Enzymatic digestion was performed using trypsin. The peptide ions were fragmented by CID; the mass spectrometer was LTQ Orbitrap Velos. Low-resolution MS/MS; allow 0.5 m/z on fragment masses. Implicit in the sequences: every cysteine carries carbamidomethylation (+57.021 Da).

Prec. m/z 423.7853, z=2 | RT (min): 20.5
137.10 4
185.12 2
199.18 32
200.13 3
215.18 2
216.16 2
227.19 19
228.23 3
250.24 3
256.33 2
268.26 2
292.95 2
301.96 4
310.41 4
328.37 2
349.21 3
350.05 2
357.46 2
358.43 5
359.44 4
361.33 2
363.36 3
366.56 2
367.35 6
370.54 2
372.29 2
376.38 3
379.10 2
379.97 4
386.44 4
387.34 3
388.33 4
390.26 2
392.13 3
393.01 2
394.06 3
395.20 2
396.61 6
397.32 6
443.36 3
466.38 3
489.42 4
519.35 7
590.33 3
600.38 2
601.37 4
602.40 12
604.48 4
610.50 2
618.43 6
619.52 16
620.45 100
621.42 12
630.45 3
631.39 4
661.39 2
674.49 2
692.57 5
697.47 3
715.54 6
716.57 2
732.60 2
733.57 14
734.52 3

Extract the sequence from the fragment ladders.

Precursor m/z 423.7853 at 2+ works out to 845.556 Da neutral mass.

Reading from the C-terminal end, the y series starts at water plus a proton (19.018):
y ion 268.26: +249.24 = residues not identified by this step
y ion 519.35: +251.09 = maybe H + N; order not shown
y ion 620.45: +101.10 = T
y ion 733.57: +113.12 = L/I
Final y -> MH+: 112.99 = L/I

Reading the b ions from the N-terminus, with a proton (1.007) as the start:
b2 227.19: +226.18 = maybe E + P, or L/I + L/I; order not shown
b4 443.36: +216.17 = maybe D + T, or E + S; order not shown
b ion 692.57: +249.21 = residues not identified by this step
Between the last b ion and the whole peptide (MH+ - H2O): 135.98 = residues not identified by this step

From b 443.36, y 519.35 and the neutral mass: 115.14 = D
From b 443.36, y 268.26 and the neutral mass: 135.95 = residues not identified by this step
From b 692.57, y 268.26 and the neutral mass: 113.26 = L/I

Combined: LLTD{135.95}L{135.98}. These steps give only the mass of each gap. L = Leu or Ile.

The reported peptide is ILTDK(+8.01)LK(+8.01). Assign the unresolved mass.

135.95: K(+8.01), 136.109 by calculation
135.98: K(+8.01), 136.109 by calculation
Peptide mass: 845.556 Da (calculated).

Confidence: 99%
Fragment matches: y2 = 268.26, y4 = 519.35, y5 = 620.45, y6 = 733.57, b2 = 227.19, b4 = 443.36, b6 = 692.57, y2-18 = 250.24, y5-18 = 602.40, y6-18 = 715.54, b6-18 = 674.49, a2 = 199.18, y5 M+1 = 621.42, y6 M+1 = 734.52